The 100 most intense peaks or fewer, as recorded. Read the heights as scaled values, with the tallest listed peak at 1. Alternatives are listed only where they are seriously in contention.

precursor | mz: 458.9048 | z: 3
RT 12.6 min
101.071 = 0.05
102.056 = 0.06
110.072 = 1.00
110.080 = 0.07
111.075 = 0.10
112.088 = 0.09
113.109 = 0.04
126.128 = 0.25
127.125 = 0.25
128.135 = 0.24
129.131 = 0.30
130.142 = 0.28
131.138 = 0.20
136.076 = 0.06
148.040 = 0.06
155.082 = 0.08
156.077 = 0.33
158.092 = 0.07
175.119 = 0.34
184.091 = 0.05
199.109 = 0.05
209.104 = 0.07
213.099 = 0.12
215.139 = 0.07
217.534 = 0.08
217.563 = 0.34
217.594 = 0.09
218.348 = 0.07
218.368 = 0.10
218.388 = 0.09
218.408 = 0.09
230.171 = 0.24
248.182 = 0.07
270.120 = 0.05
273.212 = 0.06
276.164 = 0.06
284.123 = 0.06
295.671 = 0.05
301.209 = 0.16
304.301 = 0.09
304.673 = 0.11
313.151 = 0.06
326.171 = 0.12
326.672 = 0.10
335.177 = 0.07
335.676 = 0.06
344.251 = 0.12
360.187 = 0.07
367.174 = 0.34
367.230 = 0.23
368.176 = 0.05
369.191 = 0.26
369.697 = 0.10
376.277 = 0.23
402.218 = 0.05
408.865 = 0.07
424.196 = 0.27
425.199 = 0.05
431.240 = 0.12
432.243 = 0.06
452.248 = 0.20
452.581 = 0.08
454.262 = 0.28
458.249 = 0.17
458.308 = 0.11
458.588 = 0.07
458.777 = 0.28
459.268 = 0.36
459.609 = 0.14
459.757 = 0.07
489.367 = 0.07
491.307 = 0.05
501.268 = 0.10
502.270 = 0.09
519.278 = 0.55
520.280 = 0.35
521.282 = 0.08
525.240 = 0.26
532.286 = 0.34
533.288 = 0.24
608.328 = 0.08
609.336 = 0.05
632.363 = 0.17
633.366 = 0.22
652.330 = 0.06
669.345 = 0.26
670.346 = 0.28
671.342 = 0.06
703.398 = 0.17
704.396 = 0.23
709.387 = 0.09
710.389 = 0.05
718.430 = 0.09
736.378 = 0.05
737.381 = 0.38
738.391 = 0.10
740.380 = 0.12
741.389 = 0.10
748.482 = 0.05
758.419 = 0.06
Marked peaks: 110.072 [imm(H)], 737.381 [b5], 367.174 [y4], 156.077 [y1], 129.131 [tag reporter], 130.142 [tag reporter], 454.262 [b2], 424.196 [y5], 525.240 [y6], 369.191 [b5^2], 127.125 [tag reporter], 126.128 [tag reporter], 230.171 [cleaved tag], 128.135 [tag reporter], 367.230 [b1], 131.138 [tag reporter], 213.099 [y2], 304.673 [b4^2], 111.075 [imm(H) M+1], 738.391 [b5 M+1], 709.387 [a5], 360.187 [b5-H2O^2], 284.123 [PGE internal], 102.056 [imm(E)], 276.164 [b3^2], 313.151 [TGPG internal], 270.120 [y3], 368.176 [y4 M+1], 184.091 [y4^2], 425.199 [y5 M+1], 710.389 [a5 M+1], 295.671 [b4-H2O^2]
Ranked matches:
#1 [+229.1629]-HSPGEITGPGGH - 99%
Mods: a TMT 6/10/11-plex tag on the N-terminus
Chemical formula: C56[13C]4H92N17[15N]O19
Precursor error: +2.5 ppm
Explained intensity: 42%
Cleavages seen: 11 of 11
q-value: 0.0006
Precursor neutral mass: 1373.693 Da
Order taken from the database: none

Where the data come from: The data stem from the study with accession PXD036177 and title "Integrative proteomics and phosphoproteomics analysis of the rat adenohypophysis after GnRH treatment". Sample source (organism): Rattus norvegicus. Sample conditions: material: adenohypophysis; multiplexed conditions: negative control and GnRH (gonadorelin) treated. Proteins were digested with trypsin. Instrument and fragmentation method: Q Exactive HF, HCD.